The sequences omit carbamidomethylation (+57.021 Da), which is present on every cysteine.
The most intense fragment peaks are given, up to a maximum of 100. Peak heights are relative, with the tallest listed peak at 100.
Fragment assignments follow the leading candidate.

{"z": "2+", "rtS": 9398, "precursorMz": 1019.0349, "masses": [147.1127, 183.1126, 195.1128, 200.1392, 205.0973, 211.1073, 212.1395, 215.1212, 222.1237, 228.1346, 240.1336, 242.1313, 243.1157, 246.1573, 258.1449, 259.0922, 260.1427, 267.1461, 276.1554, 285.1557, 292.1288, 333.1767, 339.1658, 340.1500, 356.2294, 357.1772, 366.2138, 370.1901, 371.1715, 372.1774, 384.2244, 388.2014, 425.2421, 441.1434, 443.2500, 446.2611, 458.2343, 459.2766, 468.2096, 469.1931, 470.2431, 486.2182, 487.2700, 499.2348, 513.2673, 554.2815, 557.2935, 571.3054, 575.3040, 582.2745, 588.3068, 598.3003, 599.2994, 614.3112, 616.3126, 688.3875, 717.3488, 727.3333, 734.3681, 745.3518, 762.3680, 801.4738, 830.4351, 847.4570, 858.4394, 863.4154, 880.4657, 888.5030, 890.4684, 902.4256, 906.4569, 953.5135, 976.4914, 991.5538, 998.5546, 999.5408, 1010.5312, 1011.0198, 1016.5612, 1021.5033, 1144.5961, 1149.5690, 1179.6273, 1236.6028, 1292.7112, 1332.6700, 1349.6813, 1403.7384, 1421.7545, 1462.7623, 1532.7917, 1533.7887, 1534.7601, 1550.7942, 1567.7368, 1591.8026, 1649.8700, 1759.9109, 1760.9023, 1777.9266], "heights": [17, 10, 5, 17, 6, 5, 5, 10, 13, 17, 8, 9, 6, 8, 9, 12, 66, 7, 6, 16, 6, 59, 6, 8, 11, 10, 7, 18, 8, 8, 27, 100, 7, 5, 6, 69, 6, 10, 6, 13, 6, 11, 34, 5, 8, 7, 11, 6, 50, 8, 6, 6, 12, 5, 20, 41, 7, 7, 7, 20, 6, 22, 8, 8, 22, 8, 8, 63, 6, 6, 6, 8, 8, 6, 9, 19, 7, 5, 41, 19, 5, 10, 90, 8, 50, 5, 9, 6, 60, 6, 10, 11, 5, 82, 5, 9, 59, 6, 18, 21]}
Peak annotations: {"147.11": "y(1)", "276.16": "y(2)", "333.18": "y(3)", "446.26": "y(4)", "575.30": "y(5)", "688.39": "y(6)", "801.47": "y(7)", "888.50": "y(8)", "1016.56": "y(9)", "1179.63": "y(10)", "1292.71": "y(11)", "1421.75": "y(12)", "1550.79": "y(13)", "1649.87": "y(14)", "1777.93": "y(15)", "953.51": "y(16)++", "260.14": "b(2)", "388.20": "b(3)", "487.27": "b(4)", "616.31": "b(5)", "745.35": "b(6)", "858.44": "b(7)", "1021.50": "b(8)", "1149.57": "b(9)", "1236.60": "b(10)", "1349.68": "b(11)", "1462.76": "b(12)", "1591.80": "b(13)", "258.14": "y(2)-H2O", "557.29": "y(5)-H2O", "998.55": "y(9)-H2O", "999.54": "y(9)-NH3", "1403.74": "y(12)-H2O", "1532.79": "y(13)-H2O", "1759.91": "y(15)-H2O", "1760.90": "y(15)-NH3", "880.47": "y(15)-H2O++", "242.13": "b(2)-H2O", "243.12": "b(2)-NH3", "370.19": "b(3)-H2O", "371.17": "b(3)-NH3", "470.24": "b(4)-NH3", "598.30": "b(5)-H2O", "459.28": "a(4)", "200.14": "int QV-CO", "228.13": "int QV", "259.09": "int EE", "292.13": "int YQ", "339.17": "int QVE-H2O", "356.23": "int KQV", "357.18": "int QVE", "372.18": "int EEL", "443.25": "int SLLE", "486.22": "int QVEE", "1533.79": "y(13)-H2O M+1"}
Matches:
- MKQVEELYQSLLELGEK: 99%
Formula: C90H149N21O30S
Theoretical neutral mass: 2036.0500 Da
Intensity explained: 79%
Cleavages seen: 16 of 16
Species: Mus musculus
Order not fixed by the main ion series: none

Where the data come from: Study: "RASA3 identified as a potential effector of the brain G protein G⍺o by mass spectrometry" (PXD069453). Sample species: Mus musculus. Experimental condition: material: whole brain lysate immunoprecipitate; treatment: control IgG IP; extract: gel plug in-gel tryptic digest. Digest: trypsin. Instrument | Q Exactive Plus.